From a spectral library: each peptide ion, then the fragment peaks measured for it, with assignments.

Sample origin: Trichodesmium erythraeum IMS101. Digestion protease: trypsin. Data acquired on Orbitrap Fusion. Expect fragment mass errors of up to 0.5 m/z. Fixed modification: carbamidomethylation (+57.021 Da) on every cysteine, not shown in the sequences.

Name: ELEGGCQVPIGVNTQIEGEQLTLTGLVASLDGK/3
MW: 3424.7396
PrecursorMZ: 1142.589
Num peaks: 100
187.0 18 y2-NH3
204.0 28 y2
225.1 16
229.0 19
243.1 16
315.1 22
319.1 32 y3
327.0 17
339.2 24
341.1 25
342.1 17
343.1 25
346.1 28
358.0 22
372.1 17 b3
432.2 20 y4
439.2 21
440.1 23
441.2 27
455.2 17
459.3 19
468.1 18 b5-H2O
472.1 21
482.2 19
485.1 22
486.1 22
495.2 38
500.1 26
501.2 18
514.1 20
519.1 45 y5
520.1 19 y5 13C
521.1 20
522.2 20
549.2 22
553.0 20
557.2 29
571.1 18
582.2 28
590.1 100 y6
591.2 30 y6 13C
594.2 41
597.2 18
613.2 31
615.2 22
625.2 19
628.2 18 b6-H2O
640.1 18
642.2 24
643.2 25
646.1 21 b6
665.3 24
681.3 30
689.3 28 y7
689.7 16
694.2 17
710.3 36
738.2 18
742.1 17
744.3 25
746.2 21 a7
754.3 17
757.2 17
767.2 17
774.2 22 b7
781.5 34
793.3 26
806.3 20
821.4 17
823.4 19
827.3 18
828.2 27
846.2 24
855.3 46 b8-H2O
856.3 25
857.2 17
859.3 97 y9
860.4 30 y9 13C
868.5 22
873.3 65 b8
874.3 32 b8 13C
918.8 20
952.5 21
953.5 16
960.4 57 y10
961.4 49
992.4 17
994.6 31
1006.8 21
1024.1 38
1073.5 28 y11
1074.6 19 y11 13C
1076.2 19
1140.5 29 b11
1174.5 56 y12
1175.5 41 y12 13C
1176.6 19
1287.6 28 y13
1415.7 19 y14
1485.6 17
Posterior probability: 0.99